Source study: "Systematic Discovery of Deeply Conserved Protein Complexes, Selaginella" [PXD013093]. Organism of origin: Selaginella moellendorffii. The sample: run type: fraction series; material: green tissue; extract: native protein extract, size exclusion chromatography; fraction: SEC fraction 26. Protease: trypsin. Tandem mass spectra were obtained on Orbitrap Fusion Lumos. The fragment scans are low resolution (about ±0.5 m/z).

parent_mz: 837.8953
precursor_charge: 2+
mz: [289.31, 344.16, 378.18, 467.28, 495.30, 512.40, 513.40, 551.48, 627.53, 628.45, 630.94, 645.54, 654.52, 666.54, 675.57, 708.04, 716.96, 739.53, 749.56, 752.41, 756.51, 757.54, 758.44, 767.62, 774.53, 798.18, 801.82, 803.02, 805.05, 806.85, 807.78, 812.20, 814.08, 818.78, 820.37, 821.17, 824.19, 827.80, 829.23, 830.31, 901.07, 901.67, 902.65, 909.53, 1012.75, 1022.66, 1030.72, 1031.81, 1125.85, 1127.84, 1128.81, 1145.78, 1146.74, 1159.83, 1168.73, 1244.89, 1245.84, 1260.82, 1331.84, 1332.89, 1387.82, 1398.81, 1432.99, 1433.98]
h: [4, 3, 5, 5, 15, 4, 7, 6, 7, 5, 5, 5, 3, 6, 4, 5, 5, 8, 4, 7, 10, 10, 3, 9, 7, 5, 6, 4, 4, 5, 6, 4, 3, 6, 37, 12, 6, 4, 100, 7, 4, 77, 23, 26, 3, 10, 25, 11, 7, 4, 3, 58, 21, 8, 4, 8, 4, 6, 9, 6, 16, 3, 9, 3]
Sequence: QNTSVDEPENATEIK
Conf.: 99%
Modifications: none
Chemical formula: C68H111N19O30
Calculated mass: 1673.7744 Da
Precursor error: +1.0 ppm
Matched intensity: 63%
Bonds covered: 7 of 14
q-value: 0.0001
Source protein: DNA sliding clamp PCNA (SELMODRAFT_105735, D8S0X2)
Location: 184-198
Organism: Selaginella moellendorffii
Precursor neutral mass: 1673.776 Da
Ions assigned:
512.40,b5-H2O
513.40,b5-NH3
627.53,b6-H2O
645.54,b6
666.54,y12^2+
675.57,y6
756.51,b7-H2O
757.54,b7-NH3
758.44,b7-NH3 iso1
774.53,b7
829.23,p-H2O^2+
901.67,y8
902.65,y8 iso1
1012.75,y9-H2O
1030.72,y9
1031.81,y9 iso1
1145.78,y10
1146.74,y10 iso1
1168.73,b11-NH3
1244.89,y11
1245.84,y11 iso1
1331.84,y12
1332.89,y12 iso1
1387.82,a13
1398.81,b13-NH3
1432.99,y13
1433.98,y13 iso1